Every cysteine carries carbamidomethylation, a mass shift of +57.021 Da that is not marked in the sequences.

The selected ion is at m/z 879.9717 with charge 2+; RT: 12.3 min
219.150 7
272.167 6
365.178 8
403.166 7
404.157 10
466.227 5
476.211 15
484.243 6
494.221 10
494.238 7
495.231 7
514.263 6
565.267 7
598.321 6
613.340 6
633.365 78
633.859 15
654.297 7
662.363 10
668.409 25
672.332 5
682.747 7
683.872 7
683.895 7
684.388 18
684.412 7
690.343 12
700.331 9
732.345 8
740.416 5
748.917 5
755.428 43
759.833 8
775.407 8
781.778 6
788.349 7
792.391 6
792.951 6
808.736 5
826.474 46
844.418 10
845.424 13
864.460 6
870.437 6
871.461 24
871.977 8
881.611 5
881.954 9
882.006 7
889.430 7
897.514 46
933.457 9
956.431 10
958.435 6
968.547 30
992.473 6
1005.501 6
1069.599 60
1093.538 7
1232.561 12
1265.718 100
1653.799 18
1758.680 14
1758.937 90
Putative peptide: SSAFTPVTAAASPVSLPR
Certainty: almost certain, 99%
Mods: none | Precursor error: -1.3 ppm | Matched intensity: 64% | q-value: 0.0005 | Observed mass: 1757.929 Da | Peptide ends: one end was not made by the enzyme | Order not shown by the fragments: A3-F4, P6-V7, P13-L16, P17-R18
Peak assignments: 1265.718 (y(13)), 1758.937 (precursor), 633.365 (y(13)(2+)), 1069.599 (y(11)), 897.514 (y(9)), 826.474 (y(8)), 755.428 (y(7)), 968.547 (y(10)), 668.409 (y(6)), 871.461 (precursor-NH3(2+)), 476.211 (b(5)-H2O), 690.343 (b(7)), 494.221 (b(5)), 844.418 (b(9)-H2O), 933.457 (b(10)), 683.895 (y(14)(2+)), 272.167 (y(2)), 792.951 (y(16)(2+)), 748.917 (y(15)-NH3(2+)), 672.332 (b(7)-H2O), 466.227 (a(5))

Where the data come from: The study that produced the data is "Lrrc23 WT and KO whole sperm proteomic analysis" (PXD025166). In terms of species, the sample is from Mus musculus. The study asks how loss of LRRC23, a protein needed to stabilise the sperm axoneme, changes the sperm proteome. Whole sperm from Lrrc23 wild-type and knockout mice were compared by label-free proteomics, one run per genotype. Experimental condition: material: sperm; genotype: Lrrc23 knockout; extract: urea lysate, trypsin digest. Protease used: trypsin. Acquisition was done on timsTOF Pro.